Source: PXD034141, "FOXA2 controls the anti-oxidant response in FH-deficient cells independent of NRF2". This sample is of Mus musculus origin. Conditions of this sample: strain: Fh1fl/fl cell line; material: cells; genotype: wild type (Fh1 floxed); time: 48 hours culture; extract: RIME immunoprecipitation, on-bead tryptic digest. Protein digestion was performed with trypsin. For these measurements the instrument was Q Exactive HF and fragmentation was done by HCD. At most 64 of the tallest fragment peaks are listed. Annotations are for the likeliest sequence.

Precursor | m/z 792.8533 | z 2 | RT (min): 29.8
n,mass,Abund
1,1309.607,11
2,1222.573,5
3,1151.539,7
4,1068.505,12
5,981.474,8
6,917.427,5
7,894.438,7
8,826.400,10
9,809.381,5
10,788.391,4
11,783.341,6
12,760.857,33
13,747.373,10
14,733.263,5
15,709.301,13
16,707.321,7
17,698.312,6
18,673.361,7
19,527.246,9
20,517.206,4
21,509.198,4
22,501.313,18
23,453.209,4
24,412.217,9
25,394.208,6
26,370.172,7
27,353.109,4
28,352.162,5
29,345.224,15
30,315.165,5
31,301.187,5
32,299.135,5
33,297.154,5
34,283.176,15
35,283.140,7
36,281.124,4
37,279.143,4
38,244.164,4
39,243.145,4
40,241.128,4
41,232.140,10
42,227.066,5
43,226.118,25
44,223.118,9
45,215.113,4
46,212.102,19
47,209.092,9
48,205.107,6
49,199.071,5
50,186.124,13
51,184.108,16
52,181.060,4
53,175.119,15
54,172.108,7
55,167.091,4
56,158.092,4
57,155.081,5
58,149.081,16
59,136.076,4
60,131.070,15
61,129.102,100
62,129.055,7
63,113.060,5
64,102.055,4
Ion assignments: {"y1-NH3": 158.092, "y1": 175.119, "a2": 184.108, "b2": 212.102, "b3-H2O": 281.124, "b3": 299.135, "b4-H2O": 352.162, "b4": 370.172, "b5-CH4SO": 453.209, "b5": 517.206, "y9": 747.373, "precursor-CH4SO^2+": 760.857, "y10": 894.438, "y11": 981.474, "y12": 1068.505, "y13-CH4SO": 1151.539, "y14-CH4SO": 1222.573, "y15-CH4SO": 1309.607}
Best match: QT(-18.01)SAM(+15.99)SSFGGTGGGSVR [60%] / QTS(-18.01)AM(+15.99)SSFGGTGGGSVR [30%]
Species: Mus musculus
Neutral mass: 1583.692 Da